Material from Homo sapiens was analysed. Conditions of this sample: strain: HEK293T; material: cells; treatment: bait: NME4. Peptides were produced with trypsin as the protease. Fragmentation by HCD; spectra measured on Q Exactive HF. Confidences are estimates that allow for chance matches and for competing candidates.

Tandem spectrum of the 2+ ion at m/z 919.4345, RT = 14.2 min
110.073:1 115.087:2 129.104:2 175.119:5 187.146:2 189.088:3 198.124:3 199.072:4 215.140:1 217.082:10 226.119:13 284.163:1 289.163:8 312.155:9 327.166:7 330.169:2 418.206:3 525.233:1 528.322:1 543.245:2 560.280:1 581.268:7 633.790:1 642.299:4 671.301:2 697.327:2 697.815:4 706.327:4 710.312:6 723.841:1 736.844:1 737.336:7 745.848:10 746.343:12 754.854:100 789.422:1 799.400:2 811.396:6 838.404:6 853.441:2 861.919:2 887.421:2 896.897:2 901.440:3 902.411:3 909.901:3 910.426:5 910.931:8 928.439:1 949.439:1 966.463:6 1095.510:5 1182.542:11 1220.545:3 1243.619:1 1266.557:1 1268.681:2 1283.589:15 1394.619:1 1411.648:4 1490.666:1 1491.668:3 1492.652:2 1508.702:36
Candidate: DTIPQTSEQKEYENR
Match confidence: very strong, 99%
Precursor error: +3.0 ppm; Share of listed intensity explained: 88%
What each peak is:
| m/z | ion |
|---|---|
| 175.119 | y1 |
| 187.146 | internal TI-CO |
| 189.088 | a2 |
| 198.124 | internal PQ-CO |
| 199.072 | b2-H2O |
| 215.140 | internal TI |
| 217.082 | b2 |
| 226.119 | internal PQ |
| 289.163 | y2 |
| 312.155 | b3-H2O |
| 327.166 | internal PQT |
| 330.169 | b3 |
| 418.206 | y3 |
| 543.245 | internal PQTSE |
| 581.268 | y4 |
| 633.790 | y10-NH3++ |
| 642.299 | y10++ |
| 671.301 | internal PQTSEQ |
| 697.327 | y11-H2O++ |
| 697.815 | y11-NH3++ |
| 706.327 | y11++ |
| 710.312 | y5 |
| 745.848 | y12-H2O++ |
| 746.343 | y12-NH3++ |
| 754.854 | y12++ |
| 811.396 | y13++ |
| 838.404 | y6 |
| 861.919 | y14++ |
| 910.426 | prec-H2O++ |
| 910.931 | prec-H2O++ M+1 |
| 949.439 | y7-NH3 |
| 966.463 | y7 |
| 1095.510 | y8 |
| 1182.542 | y9 |
| 1266.557 | y10-NH3 |
| 1283.589 | y10 |
| 1394.619 | y11-NH3 |
| 1411.648 | y11 |
| 1491.668 | y12-NH3 |
| 1508.702 | y12 |